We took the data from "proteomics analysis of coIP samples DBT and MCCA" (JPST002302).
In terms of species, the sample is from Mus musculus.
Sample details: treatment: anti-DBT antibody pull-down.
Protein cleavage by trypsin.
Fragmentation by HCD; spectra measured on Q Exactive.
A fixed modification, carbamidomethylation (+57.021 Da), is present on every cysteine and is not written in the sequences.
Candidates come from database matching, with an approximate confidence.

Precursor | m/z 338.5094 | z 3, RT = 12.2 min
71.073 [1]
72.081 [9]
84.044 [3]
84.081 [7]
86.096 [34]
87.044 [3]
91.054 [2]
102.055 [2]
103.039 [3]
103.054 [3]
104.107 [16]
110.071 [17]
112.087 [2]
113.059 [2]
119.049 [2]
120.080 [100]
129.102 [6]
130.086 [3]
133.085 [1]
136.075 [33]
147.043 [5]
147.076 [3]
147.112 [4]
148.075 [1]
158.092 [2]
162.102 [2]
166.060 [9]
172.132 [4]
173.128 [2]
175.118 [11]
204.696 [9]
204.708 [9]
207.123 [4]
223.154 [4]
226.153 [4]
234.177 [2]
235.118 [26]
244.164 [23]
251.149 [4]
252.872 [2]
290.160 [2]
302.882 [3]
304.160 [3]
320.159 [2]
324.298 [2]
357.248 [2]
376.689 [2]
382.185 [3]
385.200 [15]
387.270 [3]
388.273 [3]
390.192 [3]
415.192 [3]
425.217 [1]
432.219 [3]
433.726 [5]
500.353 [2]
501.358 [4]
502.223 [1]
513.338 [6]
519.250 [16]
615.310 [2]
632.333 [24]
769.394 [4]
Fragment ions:
* 175.12 = y1 +R
* 304.16 = y2 +E
* 432.22 = y3 +Q
* 519.25 = y4 +S
* 632.33 = y5 +L
* 769.39 = y6 +H
* 385.20 = y6^2+
* 433.73 = y7^2+ +P
* 382.19 = b3 +FPH
* 158.09 = y1-17
* 415.19 = y3-17
* 502.22 = y4-17
* 615.31 = y5-17
* 376.69 = y6-17^2+
* 425.22 = y7-17^2+
* 207.12 = int PH-28
* 223.15 = int HL-28
* 235.12 = int PH
* 251.15 = int HL
* 84.04 = imm. E-18
* 86.10 = imm. L/I
* 102.06 = imm. E
* 110.07 = imm. H
* 112.09 = imm. R-17
* 120.08 = imm. F
Candidate peptides:
1. FPHLSQER (confidence 0.99)
Modifications: none | Chemical formula: C45H68N14O13 | Theoretical neutral mass: 1012.5090 Da | Share of listed intensity explained: 59% | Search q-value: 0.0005 | Organism: Mus musculus | Neutral mass: 1012.506 Da